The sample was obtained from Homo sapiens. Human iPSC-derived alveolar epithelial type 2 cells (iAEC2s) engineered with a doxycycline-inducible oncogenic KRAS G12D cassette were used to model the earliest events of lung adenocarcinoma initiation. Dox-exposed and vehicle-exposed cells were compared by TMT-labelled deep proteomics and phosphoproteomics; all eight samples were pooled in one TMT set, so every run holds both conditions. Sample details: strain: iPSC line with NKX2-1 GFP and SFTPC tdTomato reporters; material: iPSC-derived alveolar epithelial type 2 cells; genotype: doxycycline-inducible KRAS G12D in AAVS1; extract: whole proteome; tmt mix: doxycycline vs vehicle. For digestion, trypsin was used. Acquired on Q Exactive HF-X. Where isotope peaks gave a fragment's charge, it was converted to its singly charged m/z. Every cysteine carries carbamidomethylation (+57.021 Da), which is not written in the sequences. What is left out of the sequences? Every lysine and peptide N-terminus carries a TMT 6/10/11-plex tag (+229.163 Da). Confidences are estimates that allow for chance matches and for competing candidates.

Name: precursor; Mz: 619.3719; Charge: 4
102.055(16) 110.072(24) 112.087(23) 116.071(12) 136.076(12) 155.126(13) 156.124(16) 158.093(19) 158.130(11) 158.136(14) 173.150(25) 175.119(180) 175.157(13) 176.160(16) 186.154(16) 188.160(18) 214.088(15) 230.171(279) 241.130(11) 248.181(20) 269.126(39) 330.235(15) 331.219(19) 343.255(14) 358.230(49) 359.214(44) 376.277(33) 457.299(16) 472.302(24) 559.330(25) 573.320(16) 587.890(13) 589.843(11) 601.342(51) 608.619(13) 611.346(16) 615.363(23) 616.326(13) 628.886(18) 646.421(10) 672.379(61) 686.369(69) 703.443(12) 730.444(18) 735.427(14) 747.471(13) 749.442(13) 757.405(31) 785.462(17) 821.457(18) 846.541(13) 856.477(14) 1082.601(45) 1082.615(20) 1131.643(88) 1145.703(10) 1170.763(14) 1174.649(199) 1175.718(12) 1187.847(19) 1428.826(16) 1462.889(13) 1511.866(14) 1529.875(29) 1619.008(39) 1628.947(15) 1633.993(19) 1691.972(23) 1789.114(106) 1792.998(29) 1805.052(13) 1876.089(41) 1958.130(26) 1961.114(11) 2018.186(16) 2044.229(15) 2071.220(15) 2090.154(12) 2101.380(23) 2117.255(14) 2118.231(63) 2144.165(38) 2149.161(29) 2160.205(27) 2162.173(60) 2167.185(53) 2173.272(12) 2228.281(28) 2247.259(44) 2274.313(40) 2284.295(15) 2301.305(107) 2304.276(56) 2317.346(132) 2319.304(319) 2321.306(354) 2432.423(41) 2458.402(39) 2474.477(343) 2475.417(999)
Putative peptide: QVNDAVSKGATVVTGGKR
How sure: 90%
Mods: only the fixed ones
Formula: C98[13C]12H191N28[15N]3O32
Monoisotopic mass: 2473.4585 Da
Error: -0.0 ppm
Bonds covered: 11 of 17
Protein's organism: Homo sapiens
Measured neutral mass: 2473.458 Da
Residues whose order the peaks leave open: N3-D4, S7-A10, G15-K17
Peak annotations: 175.12 (y1); 646.42 (y4); 747.47 (y5); 846.54 (y6); 1619.01 (y12); 1789.11 (y14); 2018.19 (y16); 2117.26 (y17); 358.23 (b1); 457.30 (b2); 686.37 (b4); 757.41 (b5); 856.48 (b6); 1428.83 (b10); 1529.88 (b11); 1628.95 (b12); 158.09 (y1-NH3); 730.44 (y5-NH3); 1511.87 (b11-H2O); 330.24 (a1); 2474.48 (prec); 112.09 (immonium R-NH3); 230.17 (cleaved tag)